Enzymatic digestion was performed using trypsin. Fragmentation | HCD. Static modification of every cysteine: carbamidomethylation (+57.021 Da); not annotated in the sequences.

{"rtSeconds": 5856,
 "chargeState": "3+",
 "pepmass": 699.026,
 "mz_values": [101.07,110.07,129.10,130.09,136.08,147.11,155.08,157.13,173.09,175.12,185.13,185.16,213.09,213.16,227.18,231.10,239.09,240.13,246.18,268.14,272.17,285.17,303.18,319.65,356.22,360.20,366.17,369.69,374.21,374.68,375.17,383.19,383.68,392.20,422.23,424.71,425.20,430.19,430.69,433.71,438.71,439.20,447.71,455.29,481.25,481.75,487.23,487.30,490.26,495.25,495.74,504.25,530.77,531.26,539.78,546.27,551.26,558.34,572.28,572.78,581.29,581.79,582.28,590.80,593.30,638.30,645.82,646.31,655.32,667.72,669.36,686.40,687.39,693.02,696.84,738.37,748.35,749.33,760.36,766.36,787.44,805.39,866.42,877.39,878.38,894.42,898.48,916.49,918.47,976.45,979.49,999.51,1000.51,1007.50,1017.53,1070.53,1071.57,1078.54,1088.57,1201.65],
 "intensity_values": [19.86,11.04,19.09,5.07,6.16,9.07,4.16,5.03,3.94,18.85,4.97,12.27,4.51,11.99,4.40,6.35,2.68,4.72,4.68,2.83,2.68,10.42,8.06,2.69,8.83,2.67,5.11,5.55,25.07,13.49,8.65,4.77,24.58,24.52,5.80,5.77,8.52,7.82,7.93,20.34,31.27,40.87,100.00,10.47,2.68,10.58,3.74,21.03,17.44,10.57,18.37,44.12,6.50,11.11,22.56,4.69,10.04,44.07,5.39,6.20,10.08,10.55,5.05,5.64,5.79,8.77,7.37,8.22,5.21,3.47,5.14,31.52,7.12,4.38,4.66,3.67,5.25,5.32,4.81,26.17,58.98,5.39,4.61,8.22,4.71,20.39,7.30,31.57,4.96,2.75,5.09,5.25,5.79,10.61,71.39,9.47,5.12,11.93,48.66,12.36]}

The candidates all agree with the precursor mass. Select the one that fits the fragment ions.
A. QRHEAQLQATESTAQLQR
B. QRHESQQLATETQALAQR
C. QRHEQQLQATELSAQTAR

B (QRHESQQLATETQALAQR). The b and y ions that match come to 5 for A, 24 for B and 4 for C.

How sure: high, 99%
Peaks accounted for: 175.12 is y1, 303.18 is y2, 374.21 is y3, 487.30 is y4, 558.34 is y5, 686.40 is y6, 787.44 is y7, 916.49 is y8, 1017.53 is y9, 1088.57 is y10, 1201.65 is y11, 285.17 is b2, 422.23 is b3, 551.26 is b4, 638.30 is b5, 319.65 is b5++, 766.36 is b6, 383.68 is b6++, 894.42 is b7, 447.71 is b7++, 1007.50 is b8, 504.25 is b8++, 1078.54 is b9, 539.78 is b9++, 669.36 is y6-NH3, 898.48 is y8-H2O, 999.51 is y9-H2O, 1000.51 is y9-NH3, 268.14 is b2-NH3, 748.35 is b6-H2O, 749.33 is b6-NH3, 374.68 is b6-H2O++, 375.17 is b6-NH3++, 877.39 is b7-NH3, 438.71 is b7-H2O++, 439.20 is b7-NH3++, 495.25 is b8-H2O++, 495.74 is b8-NH3++, 530.77 is b9-H2O++, 531.26 is b9-NH3++, 581.29 is b10-H2O++, 645.82 is b11-H2O++, 760.36 is b13-H2O++, 101.07 is a1, 738.37 is a6, 866.42 is a7, 693.02 is prec-H2O+++, 155.08 is int AT-H2O, 157.13 is int LA-CO, 173.09 is int AT, 185.13 is int LA, 213.09 is int TE-H2O, 231.10 is int TE, 430.19 is int ETQA, 110.07 is imm. H, 581.79 is b10-H2O++ iso1